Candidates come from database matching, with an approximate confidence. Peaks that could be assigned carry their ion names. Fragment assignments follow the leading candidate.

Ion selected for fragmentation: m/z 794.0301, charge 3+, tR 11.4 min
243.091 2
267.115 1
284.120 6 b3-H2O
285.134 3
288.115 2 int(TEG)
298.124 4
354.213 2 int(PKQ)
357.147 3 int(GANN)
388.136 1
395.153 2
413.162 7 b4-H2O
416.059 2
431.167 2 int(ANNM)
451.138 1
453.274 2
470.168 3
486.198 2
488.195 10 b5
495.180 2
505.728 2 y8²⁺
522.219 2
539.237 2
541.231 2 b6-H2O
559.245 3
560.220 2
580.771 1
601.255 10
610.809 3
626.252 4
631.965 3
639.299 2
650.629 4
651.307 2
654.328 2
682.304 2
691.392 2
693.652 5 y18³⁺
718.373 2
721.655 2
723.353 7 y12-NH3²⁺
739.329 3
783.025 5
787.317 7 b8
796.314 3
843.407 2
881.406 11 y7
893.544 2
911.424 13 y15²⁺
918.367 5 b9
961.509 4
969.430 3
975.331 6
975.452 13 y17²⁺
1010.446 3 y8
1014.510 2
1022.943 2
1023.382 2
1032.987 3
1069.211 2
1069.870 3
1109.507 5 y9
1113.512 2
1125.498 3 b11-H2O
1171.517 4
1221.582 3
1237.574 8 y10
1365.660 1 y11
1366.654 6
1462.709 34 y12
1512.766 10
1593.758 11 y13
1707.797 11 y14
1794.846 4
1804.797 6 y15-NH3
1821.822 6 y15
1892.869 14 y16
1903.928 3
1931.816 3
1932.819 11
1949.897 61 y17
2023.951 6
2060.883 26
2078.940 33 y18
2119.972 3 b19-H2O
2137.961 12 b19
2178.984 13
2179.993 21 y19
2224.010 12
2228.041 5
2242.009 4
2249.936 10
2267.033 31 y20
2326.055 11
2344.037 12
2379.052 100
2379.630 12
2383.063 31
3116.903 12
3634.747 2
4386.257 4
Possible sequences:
#1 (+42.01)-ASTEGANNMPKQVEVRMHDSH, probability 99%
Modified residues: acetylation on the N-terminus
Formula: C96H154N32O35S2
Error: -0.5 ppm
Explained intensity: 46%
Backbone bonds with an ion: 15 of 20
From protein: Excitatory amino acid transporter 2 (Slc1a2, P43006)
Protein positions: 2-22
Taxon: Mus musculus
Measured neutral mass: 2379.068 Da

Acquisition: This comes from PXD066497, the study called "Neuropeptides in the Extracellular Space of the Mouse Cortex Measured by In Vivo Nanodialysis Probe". Taxonomy: Mus musculus. Neuropeptides in the extracellular space of mouse primary somatosensory cortex were sampled in vivo with a membrane-free silicon nanodialysis probe and analysed by LC-MS (DDA-PASEF discovery, PRM-PASEF targeted). Somatosensory cortex tissue extracts were analysed by DDA to build a spectral library and to compare peptides with local mRNA expression. Dialysate: collected in capillaries, C18 ZipTip cleanup. Tissue: three-step extraction (water, acidified acetone, 0.25% formic acid). nanoElute C18 column (75 µm x 150 mm), 0.1% formic acid/acetonitrile gradient, timsTOF Pro, DDA-PASEF or PRM-PASEF. Protease: none. MS instrument: timsTOF Pro.